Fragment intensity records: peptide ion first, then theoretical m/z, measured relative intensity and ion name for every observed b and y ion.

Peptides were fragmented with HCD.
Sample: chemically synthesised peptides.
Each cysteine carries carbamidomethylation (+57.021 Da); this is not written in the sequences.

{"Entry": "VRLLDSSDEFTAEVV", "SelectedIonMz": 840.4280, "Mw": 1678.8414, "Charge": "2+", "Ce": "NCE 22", "MZ": [118.09, 217.15, 346.20, 417.23, 482.34, 518.28, 581.79, 597.37, 632.31, 665.35, 667.83, 732.35, 781.89, 886.46, 1015.51, 1162.57, 1263.62, 1334.66, 1463.70], "height": [2, 15, 4, 3, 2, 3, 2, 3, 9, 1, 16, 100, 49, 2, 4, 9, 7, 8, 16], "annotation": ["y1+", "y2+", "y3+", "y4+", "b4+", "y5+", "b10++", "b5+", "b11++", "y6+", "b12++", "b13++", "b14++", "b8+", "b9+", "b10+", "b11+", "b12+", "b13+"]}

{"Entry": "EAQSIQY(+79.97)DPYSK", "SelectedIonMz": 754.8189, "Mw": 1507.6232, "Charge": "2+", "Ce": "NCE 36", "MZ": [147.11, 201.09, 234.14, 329.15, 397.21, 416.18, 494.26, 609.29, 852.32, 980.38, 1093.46, 1180.49], "height": [7, 3, 34, 7, 11, 4, 100, 11, 18, 12, 11, 16], "annotation": ["y1+", "b2+", "y2+", "b3+", "y3+", "b4+", "y4+", "y5+", "y6+", "y7+", "y8+", "y9+"]}

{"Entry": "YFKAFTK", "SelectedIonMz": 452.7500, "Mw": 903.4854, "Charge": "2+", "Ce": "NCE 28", "MZ": [147.11, 248.16, 297.68, 311.14, 371.22, 395.23, 439.23, 466.27, 510.27, 594.36, 657.34, 741.43, 758.39], "height": [19, 14, 6, 14, 22, 15, 2, 47, 7, 100, 5, 56, 4], "annotation": ["y1+", "y2+", "y5++", "b2+", "y6++", "y3+", "b3+", "y4+", "b4+", "y5+", "b5+", "y6+", "b6+"]}